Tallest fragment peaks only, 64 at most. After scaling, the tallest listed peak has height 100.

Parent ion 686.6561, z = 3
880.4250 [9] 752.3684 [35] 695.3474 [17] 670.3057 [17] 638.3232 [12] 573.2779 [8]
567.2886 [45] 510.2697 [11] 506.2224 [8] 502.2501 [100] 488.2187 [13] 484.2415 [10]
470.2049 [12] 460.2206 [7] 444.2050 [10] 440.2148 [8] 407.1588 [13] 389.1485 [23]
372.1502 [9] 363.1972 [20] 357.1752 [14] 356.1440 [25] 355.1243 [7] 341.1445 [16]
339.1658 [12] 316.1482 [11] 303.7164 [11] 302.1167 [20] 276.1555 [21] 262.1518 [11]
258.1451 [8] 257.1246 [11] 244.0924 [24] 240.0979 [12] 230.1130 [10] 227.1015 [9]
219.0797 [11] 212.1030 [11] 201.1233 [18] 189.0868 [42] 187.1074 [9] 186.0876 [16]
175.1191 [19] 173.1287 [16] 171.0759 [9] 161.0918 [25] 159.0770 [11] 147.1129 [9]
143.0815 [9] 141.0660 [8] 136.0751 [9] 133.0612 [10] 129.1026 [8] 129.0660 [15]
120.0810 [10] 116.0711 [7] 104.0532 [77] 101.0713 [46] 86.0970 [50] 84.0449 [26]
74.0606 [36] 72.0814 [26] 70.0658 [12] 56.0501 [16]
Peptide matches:
1. TSMSVSLDQQTGAGGAGFTSR: 0.99
Elemental formula: C83H136N26O33S
Precursor mass error: -0.9 ppm
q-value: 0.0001
Organism: Fructobacillus tropaeoli
Observed mass: 2056.946 Da
Fragment matches: 175.1191 y1 +R, 262.1518 y2 +S, 363.1972 y3 +T, 510.2697 y4 +F, 567.2886 y5 +G, 638.3232 y6 +A, 695.3474 y7 +G, 752.3684 y8 +G, 880.4250 y10 +GA, 189.0868 b2 +TS, 407.1588 b4 +MS, 506.2224 b5 +V, 171.0759 b2-H2O, 302.1167 b3-H2O, 389.1485 b4-H2O, 488.2187 b5-H2O, 74.0606 a1, 161.0918 a2, 129.0660 GA internal, 141.0660 TG-H2O internal, 159.0770 TG internal, 173.1287 SL-CO internal, 186.0876 GAG internal, 187.1074 SV internal, 201.1233 SL internal, 212.1030 QT-H2O internal, 219.0797 SM internal, 230.1130 QT internal, 244.0924 DQ internal, 257.1246 QQ internal, 316.1482 SLD internal, 357.1752 LDQ internal, 372.1502 DQQ internal, 72.0814 imm V, 84.0449 imm Q-NH3, 86.0970 imm L/I, 101.0713 imm Q, 104.0532 imm M, 120.0810 imm F

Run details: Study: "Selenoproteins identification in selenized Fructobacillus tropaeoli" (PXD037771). The sample was prepared from Fructobacillus tropaeoli. Sample conditions: strain: CRL 2034; material: cell-free extract; medium: MRSf; time: 24 h growth; extract: size-exclusion chromatography selenium peak fraction, trypsin digest. The protease here was trypsin. Note that the data were acquired on Q Exactive HF with HCD fragmentation.